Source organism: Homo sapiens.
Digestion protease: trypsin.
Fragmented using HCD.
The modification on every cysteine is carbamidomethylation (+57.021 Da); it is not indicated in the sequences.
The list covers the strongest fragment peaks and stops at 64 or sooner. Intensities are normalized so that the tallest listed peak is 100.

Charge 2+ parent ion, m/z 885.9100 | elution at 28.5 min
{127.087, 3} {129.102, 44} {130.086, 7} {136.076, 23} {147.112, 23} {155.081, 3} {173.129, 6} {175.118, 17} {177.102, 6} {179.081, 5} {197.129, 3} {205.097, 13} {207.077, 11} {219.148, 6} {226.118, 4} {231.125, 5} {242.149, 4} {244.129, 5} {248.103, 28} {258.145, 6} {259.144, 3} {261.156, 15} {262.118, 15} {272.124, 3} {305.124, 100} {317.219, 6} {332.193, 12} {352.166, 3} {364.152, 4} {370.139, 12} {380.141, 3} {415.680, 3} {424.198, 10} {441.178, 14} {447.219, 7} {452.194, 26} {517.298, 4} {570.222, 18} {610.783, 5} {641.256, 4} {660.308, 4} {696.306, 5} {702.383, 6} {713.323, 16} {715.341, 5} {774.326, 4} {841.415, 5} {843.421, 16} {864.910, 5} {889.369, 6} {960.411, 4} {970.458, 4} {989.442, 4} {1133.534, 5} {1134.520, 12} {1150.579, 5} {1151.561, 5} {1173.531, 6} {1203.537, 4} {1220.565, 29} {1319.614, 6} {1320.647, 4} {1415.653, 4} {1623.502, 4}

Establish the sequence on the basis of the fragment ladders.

For precursor m/z 885.9100 and charge 2+: neutral mass 1769.805 Da.

y fragments, read from the C-terminus, starting with one water and one proton (19.018):
y1 147.112: +128.094 = K
y2 261.156: +114.044 = N
y3 332.193: +71.037 = A
y4 447.219: +115.026 = D
y6 713.323: +266.104 = a gap consistent with E + H
y7 841.415: +128.092 = K
y8 970.458: +129.043 = E
y9 1133.534: +163.076 = Y
y10 1220.565: +87.031 = S
y11 1319.614: +99.049 = V
Spacing between the final y ion and MH+: 451.20 = unidentified residues

b series, read from the N-terminus, starting from a proton (1.007):
b 248.103: +247.096 = unidentified residues
b 305.124: +57.021 = G
b 452.194: +147.070 = F

Together the steps give [247.096 Da]GFVSYEK[266.104 Da]DANK, with each open stretch written as its mass.

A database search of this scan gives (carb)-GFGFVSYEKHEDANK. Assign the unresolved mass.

247.096 = (carb)-GF (calculated 247.096)
266.104 = HE (calculated 266.102)
Peptide mass: 1769.801 Da (calculated).

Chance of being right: 99%
Fragment annotation:
129.102	y1-H2O
130.086	y1-NH3
136.076	Imm-Y
147.112	y1
177.102	internal FG-CO
205.097	internal FG
244.129	y2-NH3
248.103	b2
258.145	internal EK
261.156	y2
305.124	b3
332.193	y3
352.166	internal FGF
424.198	a4
447.219	y4
452.194	b4
610.783	y10++
660.308	y11++
713.323	y6
841.415	y7
970.458	y8
1133.534	y9
1203.537	y10-NH3
1220.565	y10
1319.614	y11